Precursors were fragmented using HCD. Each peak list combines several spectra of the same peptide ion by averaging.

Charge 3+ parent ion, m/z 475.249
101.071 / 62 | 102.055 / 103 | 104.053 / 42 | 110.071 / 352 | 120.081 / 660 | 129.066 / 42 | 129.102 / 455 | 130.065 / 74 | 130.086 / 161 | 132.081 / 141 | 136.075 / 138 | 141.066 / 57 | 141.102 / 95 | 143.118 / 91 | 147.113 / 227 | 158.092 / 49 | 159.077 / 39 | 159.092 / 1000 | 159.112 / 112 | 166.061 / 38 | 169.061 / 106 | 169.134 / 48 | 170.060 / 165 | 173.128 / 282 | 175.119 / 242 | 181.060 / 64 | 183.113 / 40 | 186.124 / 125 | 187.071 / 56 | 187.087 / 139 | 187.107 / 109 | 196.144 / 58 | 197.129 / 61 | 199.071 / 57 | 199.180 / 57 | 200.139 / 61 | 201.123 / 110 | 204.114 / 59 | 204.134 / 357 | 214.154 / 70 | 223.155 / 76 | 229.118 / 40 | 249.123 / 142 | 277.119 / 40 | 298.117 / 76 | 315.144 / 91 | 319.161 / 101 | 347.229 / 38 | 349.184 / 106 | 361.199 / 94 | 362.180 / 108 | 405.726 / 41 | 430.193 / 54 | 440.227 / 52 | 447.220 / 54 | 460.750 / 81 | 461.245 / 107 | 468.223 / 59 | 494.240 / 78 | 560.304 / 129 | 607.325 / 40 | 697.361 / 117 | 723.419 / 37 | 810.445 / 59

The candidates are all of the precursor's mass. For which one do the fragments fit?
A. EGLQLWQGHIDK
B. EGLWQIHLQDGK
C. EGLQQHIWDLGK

B, that is, EGLWQIHLQDGK.

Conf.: almost certain, 99%
Fragment annotation:
- 147.113: y1
- 204.134: y2
- 319.161: y3
- 447.220: y4
- 560.304: y5
- 697.361: y6
- 349.184: y6²⁺
- 810.445: y7
- 405.726: y7²⁺
- 187.071: b2
- 129.102: y1-H2O
- 130.086: y1-NH3
- 186.124: y2-H2O
- 187.107: y2-NH3
- 430.193: y4-NH3
- 460.750: y8-H2O²⁺
- 461.245: y8-NH3²⁺
- 169.061: b2-H2O
- 468.223: b4-H2O
- 102.055: a1
- 159.077: a2
- 315.144: int WQ
- 494.240: int HLQD
- 101.071: immonium Q
- 110.071: immonium H
- 159.092: immonium W